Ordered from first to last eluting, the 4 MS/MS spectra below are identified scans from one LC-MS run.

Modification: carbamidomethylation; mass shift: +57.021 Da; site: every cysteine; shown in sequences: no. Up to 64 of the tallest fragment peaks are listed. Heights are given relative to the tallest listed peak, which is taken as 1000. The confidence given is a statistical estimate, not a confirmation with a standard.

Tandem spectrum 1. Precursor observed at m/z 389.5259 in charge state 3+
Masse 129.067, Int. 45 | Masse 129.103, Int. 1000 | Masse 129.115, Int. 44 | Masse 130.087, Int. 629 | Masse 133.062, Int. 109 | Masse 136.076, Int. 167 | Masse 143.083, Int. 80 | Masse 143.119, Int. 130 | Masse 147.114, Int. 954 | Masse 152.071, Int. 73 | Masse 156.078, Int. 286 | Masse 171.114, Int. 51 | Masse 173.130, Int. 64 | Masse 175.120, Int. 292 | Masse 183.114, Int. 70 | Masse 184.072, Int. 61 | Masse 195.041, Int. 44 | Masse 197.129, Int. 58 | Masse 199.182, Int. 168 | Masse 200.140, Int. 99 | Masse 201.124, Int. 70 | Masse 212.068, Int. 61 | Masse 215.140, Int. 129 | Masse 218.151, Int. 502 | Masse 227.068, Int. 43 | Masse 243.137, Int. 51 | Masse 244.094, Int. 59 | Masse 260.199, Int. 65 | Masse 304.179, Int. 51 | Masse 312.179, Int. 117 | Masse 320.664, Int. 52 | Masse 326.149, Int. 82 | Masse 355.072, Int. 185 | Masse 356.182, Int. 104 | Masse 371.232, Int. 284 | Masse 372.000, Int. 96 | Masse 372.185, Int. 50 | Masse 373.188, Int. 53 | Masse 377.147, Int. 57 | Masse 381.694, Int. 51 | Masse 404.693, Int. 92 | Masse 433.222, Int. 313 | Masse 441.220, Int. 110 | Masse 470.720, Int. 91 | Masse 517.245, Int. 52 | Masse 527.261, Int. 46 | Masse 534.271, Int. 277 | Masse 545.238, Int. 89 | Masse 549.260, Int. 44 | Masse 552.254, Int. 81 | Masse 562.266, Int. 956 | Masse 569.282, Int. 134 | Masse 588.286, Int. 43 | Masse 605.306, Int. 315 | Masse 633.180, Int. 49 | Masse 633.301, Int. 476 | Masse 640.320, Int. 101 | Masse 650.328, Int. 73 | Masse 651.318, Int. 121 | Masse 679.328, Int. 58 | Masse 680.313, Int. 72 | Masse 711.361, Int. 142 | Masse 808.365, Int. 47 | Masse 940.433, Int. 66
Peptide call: NNQVAAQEHR - good, 90%
Fragment ions:
Masse 129.067, Int. 45 = unassigned | Masse 129.103, Int. 1000 = unassigned | Masse 129.115, Int. 44 = imm R | Masse 130.087, Int. 629 = unassigned | Masse 133.062, Int. 109 = unassigned | Masse 136.076, Int. 167 = unassigned | Masse 143.083, Int. 80 = unassigned | Masse 143.119, Int. 130 = unassigned | Masse 147.114, Int. 954 = unassigned | Masse 152.071, Int. 73 = unassigned | Masse 156.078, Int. 286 = unassigned | Masse 171.114, Int. 51 = unassigned | Masse 173.130, Int. 64 = unassigned | Masse 175.120, Int. 292 = y1 | Masse 183.114, Int. 70 = unassigned | Masse 184.072, Int. 61 = unassigned | Masse 195.041, Int. 44 = unassigned | Masse 197.129, Int. 58 = unassigned | Masse 199.182, Int. 168 = unassigned | Masse 200.140, Int. 99 = unassigned | Masse 201.124, Int. 70 = unassigned | Masse 212.068, Int. 61 = b2-NH3 | Masse 215.140, Int. 129 = unassigned | Masse 218.151, Int. 502 = unassigned | Masse 227.068, Int. 43 = unassigned | Masse 243.137, Int. 51 = unassigned | Masse 244.094, Int. 59 = unassigned | Masse 260.199, Int. 65 = unassigned | Masse 304.179, Int. 51 = unassigned | Masse 312.179, Int. 117 = y2 | Masse 320.664, Int. 52 = y5²⁺ | Masse 326.149, Int. 82 = unassigned | Masse 355.072, Int. 185 = unassigned | Masse 356.182, Int. 104 = y6²⁺ | Masse 371.232, Int. 284 = unassigned | Masse 372.000, Int. 96 = unassigned | Masse 372.185, Int. 50 = unassigned | Masse 373.188, Int. 53 = unassigned | Masse 377.147, Int. 57 = unassigned | Masse 381.694, Int. 51 = unassigned | Masse 404.693, Int. 92 = unassigned | Masse 433.222, Int. 313 = unassigned | Masse 441.220, Int. 110 = y3 | Masse 470.720, Int. 91 = unassigned | Masse 517.245, Int. 52 = unassigned | Masse 527.261, Int. 46 = b5 | Masse 534.271, Int. 277 = unassigned | Masse 545.238, Int. 89 = unassigned | Masse 549.260, Int. 44 = unassigned | Masse 552.254, Int. 81 = y4-NH3 | Masse 562.266, Int. 956 = unassigned | Masse 569.282, Int. 134 = y4 | Masse 588.286, Int. 43 = unassigned | Masse 605.306, Int. 315 = unassigned | Masse 633.180, Int. 49 = unassigned | Masse 633.301, Int. 476 = unassigned | Masse 640.320, Int. 101 = y5 | Masse 650.328, Int. 73 = unassigned | Masse 651.318, Int. 121 = unassigned | Masse 679.328, Int. 58 = unassigned | Masse 680.313, Int. 72 = unassigned | Masse 711.361, Int. 142 = y6 | Masse 808.365, Int. 47 = unassigned | Masse 940.433, Int. 66 = unassigned

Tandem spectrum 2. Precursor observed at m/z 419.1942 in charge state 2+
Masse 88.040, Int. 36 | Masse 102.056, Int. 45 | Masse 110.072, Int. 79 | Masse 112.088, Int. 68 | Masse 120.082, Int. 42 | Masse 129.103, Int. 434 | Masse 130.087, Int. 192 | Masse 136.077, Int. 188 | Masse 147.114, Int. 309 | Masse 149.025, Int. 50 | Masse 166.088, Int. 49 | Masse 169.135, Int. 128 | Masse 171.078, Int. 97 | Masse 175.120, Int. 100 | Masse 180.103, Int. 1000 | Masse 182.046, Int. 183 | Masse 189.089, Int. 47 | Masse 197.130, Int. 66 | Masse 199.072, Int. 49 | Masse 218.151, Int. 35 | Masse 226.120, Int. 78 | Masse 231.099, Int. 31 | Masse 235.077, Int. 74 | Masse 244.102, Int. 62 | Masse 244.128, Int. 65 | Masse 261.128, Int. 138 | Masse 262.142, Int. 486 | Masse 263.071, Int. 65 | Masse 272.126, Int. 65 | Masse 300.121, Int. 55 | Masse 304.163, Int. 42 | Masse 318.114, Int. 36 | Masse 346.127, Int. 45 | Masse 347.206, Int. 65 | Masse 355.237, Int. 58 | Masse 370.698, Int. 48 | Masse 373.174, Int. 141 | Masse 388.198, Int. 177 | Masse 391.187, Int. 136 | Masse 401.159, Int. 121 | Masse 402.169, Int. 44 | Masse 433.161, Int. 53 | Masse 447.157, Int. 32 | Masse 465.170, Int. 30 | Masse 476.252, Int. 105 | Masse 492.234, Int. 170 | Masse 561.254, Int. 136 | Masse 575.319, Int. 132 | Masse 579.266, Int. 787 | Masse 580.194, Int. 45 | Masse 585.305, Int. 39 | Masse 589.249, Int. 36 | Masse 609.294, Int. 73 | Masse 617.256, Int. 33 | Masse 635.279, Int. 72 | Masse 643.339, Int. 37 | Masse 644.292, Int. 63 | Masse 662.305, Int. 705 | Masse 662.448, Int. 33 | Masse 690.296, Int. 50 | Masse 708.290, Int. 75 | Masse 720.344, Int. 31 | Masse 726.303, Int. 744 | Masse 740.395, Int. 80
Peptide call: DM[Oxidation]VETAR - good, 90%
Protein's organism: Bombyx mori
Fragment ions:
Masse 88.040, Int. 36 = a1 | Masse 102.056, Int. 45 = imm E | Masse 110.072, Int. 79 = unassigned | Masse 112.088, Int. 68 = imm R-NH3 | Masse 120.082, Int. 42 = unassigned | Masse 129.103, Int. 434 = unassigned | Masse 130.087, Int. 192 = unassigned | Masse 136.077, Int. 188 = unassigned | Masse 147.114, Int. 309 = unassigned | Masse 149.025, Int. 50 = unassigned | Masse 166.088, Int. 49 = unassigned | Masse 169.135, Int. 128 = unassigned | Masse 171.078, Int. 97 = unassigned | Masse 175.120, Int. 100 = y1 | Masse 180.103, Int. 1000 = unassigned | Masse 182.046, Int. 183 = unassigned | Masse 189.089, Int. 47 = unassigned | Masse 197.130, Int. 66 = unassigned | Masse 199.072, Int. 49 = b2-CH4SO | Masse 218.151, Int. 35 = unassigned | Masse 226.120, Int. 78 = unassigned | Masse 231.099, Int. 31 = unassigned | Masse 235.077, Int. 74 = a2 | Masse 244.102, Int. 62 = unassigned | Masse 244.128, Int. 65 = unassigned | Masse 261.128, Int. 138 = unassigned | Masse 262.142, Int. 486 = unassigned | Masse 263.071, Int. 65 = b2 | Masse 272.126, Int. 65 = unassigned | Masse 300.121, Int. 55 = unassigned | Masse 304.163, Int. 42 = unassigned | Masse 318.114, Int. 36 = unassigned | Masse 346.127, Int. 45 = unassigned | Masse 347.206, Int. 65 = y3 | Masse 355.237, Int. 58 = unassigned | Masse 370.698, Int. 48 = unassigned | Masse 373.174, Int. 141 = unassigned | Masse 388.198, Int. 177 = unassigned | Masse 391.187, Int. 136 = unassigned | Masse 401.159, Int. 121 = unassigned | Masse 402.169, Int. 44 = unassigned | Masse 433.161, Int. 53 = unassigned | Masse 447.157, Int. 32 = unassigned | Masse 465.170, Int. 30 = unassigned | Masse 476.252, Int. 105 = y4 | Masse 492.234, Int. 170 = unassigned | Masse 561.254, Int. 136 = unassigned | Masse 575.319, Int. 132 = y5 | Masse 579.266, Int. 787 = unassigned | Masse 580.194, Int. 45 = unassigned | Masse 585.305, Int. 39 = unassigned | Masse 589.249, Int. 36 = unassigned | Masse 609.294, Int. 73 = unassigned | Masse 617.256, Int. 33 = unassigned | Masse 635.279, Int. 72 = unassigned | Masse 643.339, Int. 37 = unassigned | Masse 644.292, Int. 63 = unassigned | Masse 662.305, Int. 705 = unassigned | Masse 662.448, Int. 33 = unassigned | Masse 690.296, Int. 50 = unassigned | Masse 708.290, Int. 75 = unassigned | Masse 720.344, Int. 31 = unassigned | Masse 726.303, Int. 744 = unassigned | Masse 740.395, Int. 80 = unassigned

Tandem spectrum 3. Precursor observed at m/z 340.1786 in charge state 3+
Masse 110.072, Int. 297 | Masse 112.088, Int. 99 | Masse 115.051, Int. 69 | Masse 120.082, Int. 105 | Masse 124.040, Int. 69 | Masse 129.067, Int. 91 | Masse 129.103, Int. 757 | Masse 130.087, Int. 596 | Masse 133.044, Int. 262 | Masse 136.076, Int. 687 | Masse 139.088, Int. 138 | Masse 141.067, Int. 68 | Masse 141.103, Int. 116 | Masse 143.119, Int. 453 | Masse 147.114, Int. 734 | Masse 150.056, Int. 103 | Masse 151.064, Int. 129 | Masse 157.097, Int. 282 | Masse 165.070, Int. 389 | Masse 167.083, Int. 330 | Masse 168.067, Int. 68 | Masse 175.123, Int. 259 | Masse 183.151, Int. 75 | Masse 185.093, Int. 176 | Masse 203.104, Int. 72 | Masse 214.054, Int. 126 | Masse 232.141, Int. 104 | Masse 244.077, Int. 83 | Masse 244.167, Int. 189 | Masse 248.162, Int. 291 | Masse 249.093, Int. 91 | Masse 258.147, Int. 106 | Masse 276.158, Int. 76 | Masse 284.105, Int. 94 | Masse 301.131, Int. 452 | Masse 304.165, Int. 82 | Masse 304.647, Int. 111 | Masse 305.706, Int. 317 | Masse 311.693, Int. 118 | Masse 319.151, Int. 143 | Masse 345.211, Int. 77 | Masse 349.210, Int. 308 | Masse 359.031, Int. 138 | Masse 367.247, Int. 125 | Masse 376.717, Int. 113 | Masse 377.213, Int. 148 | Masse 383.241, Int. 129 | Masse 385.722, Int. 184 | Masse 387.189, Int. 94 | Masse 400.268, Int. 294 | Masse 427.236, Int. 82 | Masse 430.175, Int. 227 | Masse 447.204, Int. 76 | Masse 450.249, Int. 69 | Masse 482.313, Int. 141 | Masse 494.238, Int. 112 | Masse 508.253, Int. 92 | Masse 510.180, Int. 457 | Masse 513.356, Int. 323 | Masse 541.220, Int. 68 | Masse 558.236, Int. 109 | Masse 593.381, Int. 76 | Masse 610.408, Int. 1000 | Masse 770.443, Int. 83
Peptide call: TM[Oxidation]CPIRPK - firm, 99%
Protein's organism: Bombyx mori
Fragment ions:
Masse 110.072, Int. 297 = unassigned | Masse 112.088, Int. 99 = imm R-NH3 | Masse 115.051, Int. 69 = unassigned | Masse 120.082, Int. 105 = unassigned | Masse 124.040, Int. 69 = unassigned | Masse 129.067, Int. 91 = unassigned | Masse 129.103, Int. 757 = y1-H2O | Masse 130.087, Int. 596 = y1-NH3 | Masse 133.044, Int. 262 = imm C(cam) | Masse 136.076, Int. 687 = unassigned | Masse 139.088, Int. 138 = unassigned | Masse 141.067, Int. 68 = unassigned | Masse 141.103, Int. 116 = unassigned | Masse 143.119, Int. 453 = unassigned | Masse 147.114, Int. 734 = y1 | Masse 150.056, Int. 103 = unassigned | Masse 151.064, Int. 129 = unassigned | Masse 157.097, Int. 282 = unassigned | Masse 165.070, Int. 389 = unassigned | Masse 167.083, Int. 330 = unassigned | Masse 168.067, Int. 68 = unassigned | Masse 175.123, Int. 259 = unassigned | Masse 183.151, Int. 75 = unassigned | Masse 185.093, Int. 176 = b2-CH4SO | Masse 203.104, Int. 72 = unassigned | Masse 214.054, Int. 126 = unassigned | Masse 232.141, Int. 104 = unassigned | Masse 244.077, Int. 83 = unassigned | Masse 244.167, Int. 189 = y2 | Masse 248.162, Int. 291 = unassigned | Masse 249.093, Int. 91 = b2 | Masse 258.147, Int. 106 = unassigned | Masse 276.158, Int. 76 = unassigned | Masse 284.105, Int. 94 = unassigned | Masse 301.131, Int. 452 = unassigned | Masse 304.165, Int. 82 = unassigned | Masse 304.647, Int. 111 = unassigned | Masse 305.706, Int. 317 = y5²⁺ | Masse 311.693, Int. 118 = unassigned | Masse 319.151, Int. 143 = unassigned | Masse 345.211, Int. 77 = unassigned | Masse 349.210, Int. 308 = unassigned | Masse 359.031, Int. 138 = unassigned | Masse 367.247, Int. 125 = internal PIR | Masse 376.717, Int. 113 = unassigned | Masse 377.213, Int. 148 = y6-NH3²⁺ | Masse 383.241, Int. 129 = y3-NH3 | Masse 385.722, Int. 184 = y6²⁺ | Masse 387.189, Int. 94 = unassigned | Masse 400.268, Int. 294 = y3 | Masse 427.236, Int. 82 = unassigned | Masse 430.175, Int. 227 = unassigned | Masse 447.204, Int. 76 = unassigned | Masse 450.249, Int. 69 = unassigned | Masse 482.313, Int. 141 = unassigned | Masse 494.238, Int. 112 = unassigned | Masse 508.253, Int. 92 = unassigned | Masse 510.180, Int. 457 = unassigned | Masse 513.356, Int. 323 = y4 | Masse 541.220, Int. 68 = unassigned | Masse 558.236, Int. 109 = unassigned | Masse 593.381, Int. 76 = y5-NH3 | Masse 610.408, Int. 1000 = y5 | Masse 770.443, Int. 83 = y6

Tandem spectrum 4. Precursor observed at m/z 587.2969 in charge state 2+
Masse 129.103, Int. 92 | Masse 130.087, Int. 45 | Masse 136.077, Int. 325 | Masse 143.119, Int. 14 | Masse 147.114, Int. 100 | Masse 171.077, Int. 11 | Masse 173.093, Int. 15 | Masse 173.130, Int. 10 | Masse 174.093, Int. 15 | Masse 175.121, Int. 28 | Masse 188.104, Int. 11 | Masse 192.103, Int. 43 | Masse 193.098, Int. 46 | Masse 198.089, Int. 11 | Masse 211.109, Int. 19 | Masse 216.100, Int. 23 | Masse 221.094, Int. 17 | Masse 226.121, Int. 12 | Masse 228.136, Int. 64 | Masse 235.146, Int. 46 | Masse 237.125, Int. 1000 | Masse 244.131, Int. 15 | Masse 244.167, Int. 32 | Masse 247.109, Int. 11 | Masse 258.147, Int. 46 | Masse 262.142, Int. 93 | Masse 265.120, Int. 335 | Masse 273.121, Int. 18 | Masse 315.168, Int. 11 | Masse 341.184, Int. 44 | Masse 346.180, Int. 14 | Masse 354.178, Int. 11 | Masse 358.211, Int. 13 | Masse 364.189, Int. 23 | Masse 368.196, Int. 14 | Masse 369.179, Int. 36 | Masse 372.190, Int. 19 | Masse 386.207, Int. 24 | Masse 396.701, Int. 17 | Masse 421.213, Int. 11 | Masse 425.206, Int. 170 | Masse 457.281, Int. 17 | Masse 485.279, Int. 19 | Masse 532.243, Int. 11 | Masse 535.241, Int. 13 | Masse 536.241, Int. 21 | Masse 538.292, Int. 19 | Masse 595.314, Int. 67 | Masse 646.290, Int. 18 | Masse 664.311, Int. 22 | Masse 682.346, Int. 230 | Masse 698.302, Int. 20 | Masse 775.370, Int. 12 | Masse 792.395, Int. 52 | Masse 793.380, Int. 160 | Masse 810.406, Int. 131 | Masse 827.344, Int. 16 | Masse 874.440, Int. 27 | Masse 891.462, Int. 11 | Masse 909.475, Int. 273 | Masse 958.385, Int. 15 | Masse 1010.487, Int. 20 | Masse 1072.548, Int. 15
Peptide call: TYVQSGIYDK - firm, 99%
Protein's organism: Bombyx mori
Fragment ions:
Masse 129.103, Int. 92 = y1-H2O | Masse 130.087, Int. 45 = y1-NH3 | Masse 136.077, Int. 325 = imm Y | Masse 143.119, Int. 14 = unassigned | Masse 147.114, Int. 100 = y1 | Masse 171.077, Int. 11 = unassigned | Masse 173.093, Int. 15 = unassigned | Masse 173.130, Int. 10 = unassigned | Masse 174.093, Int. 15 = unassigned | Masse 175.121, Int. 28 = unassigned | Masse 188.104, Int. 11 = internal QS-CO | Masse 192.103, Int. 43 = unassigned | Masse 193.098, Int. 46 = unassigned | Masse 198.089, Int. 11 = internal QS-H2O | Masse 211.109, Int. 19 = unassigned | Masse 216.100, Int. 23 = internal QS | Masse 221.094, Int. 17 = unassigned | Masse 226.121, Int. 12 = unassigned | Masse 228.136, Int. 64 = internal VQ | Masse 235.146, Int. 46 = unassigned | Masse 237.125, Int. 1000 = a2 | Masse 244.131, Int. 15 = y2-H2O | Masse 244.167, Int. 32 = unassigned | Masse 247.109, Int. 11 = b2-H2O | Masse 258.147, Int. 46 = internal SGI | Masse 262.142, Int. 93 = y2 | Masse 265.120, Int. 335 = b2 | Masse 273.121, Int. 18 = internal QSG | Masse 315.168, Int. 11 = internal VQS | Masse 341.184, Int. 44 = unassigned | Masse 346.180, Int. 14 = b3-H2O | Masse 354.178, Int. 11 = unassigned | Masse 358.211, Int. 13 = unassigned | Masse 364.189, Int. 23 = b3 | Masse 368.196, Int. 14 = unassigned | Masse 369.179, Int. 36 = unassigned | Masse 372.190, Int. 19 = internal VQSG | Masse 386.207, Int. 24 = internal QSGI | Masse 396.701, Int. 17 = y7-H2O²⁺ | Masse 421.213, Int. 11 = internal SGIY | Masse 425.206, Int. 170 = y3 | Masse 457.281, Int. 17 = unassigned | Masse 485.279, Int. 19 = unassigned | Masse 532.243, Int. 11 = unassigned | Masse 535.241, Int. 13 = unassigned | Masse 536.241, Int. 21 = unassigned | Masse 538.292, Int. 19 = y4 | Masse 595.314, Int. 67 = y5 | Masse 646.290, Int. 18 = unassigned | Masse 664.311, Int. 22 = unassigned | Masse 682.346, Int. 230 = y6 | Masse 698.302, Int. 20 = unassigned | Masse 775.370, Int. 12 = unassigned | Masse 792.395, Int. 52 = y7-H2O | Masse 793.380, Int. 160 = y7-NH3 | Masse 810.406, Int. 131 = y7 | Masse 827.344, Int. 16 = unassigned | Masse 874.440, Int. 27 = unassigned | Masse 891.462, Int. 11 = y8-H2O | Masse 909.475, Int. 273 = y8 | Masse 958.385, Int. 15 = unassigned | Masse 1010.487, Int. 20 = unassigned | Masse 1072.548, Int. 15 = y9

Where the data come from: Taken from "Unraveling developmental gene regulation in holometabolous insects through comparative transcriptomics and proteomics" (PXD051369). Material from Bombyx mori was analysed. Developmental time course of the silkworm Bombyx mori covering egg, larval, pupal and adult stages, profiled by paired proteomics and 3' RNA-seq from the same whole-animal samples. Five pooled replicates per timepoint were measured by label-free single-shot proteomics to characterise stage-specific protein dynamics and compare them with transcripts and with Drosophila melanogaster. Conditions of this sample: material: whole animal; time: egg, freshly laid (white); stage: egg. The proteins underwent trypsin digestion. Recorded with HCD fragmentation (instrument: Orbitrap Exploris 480).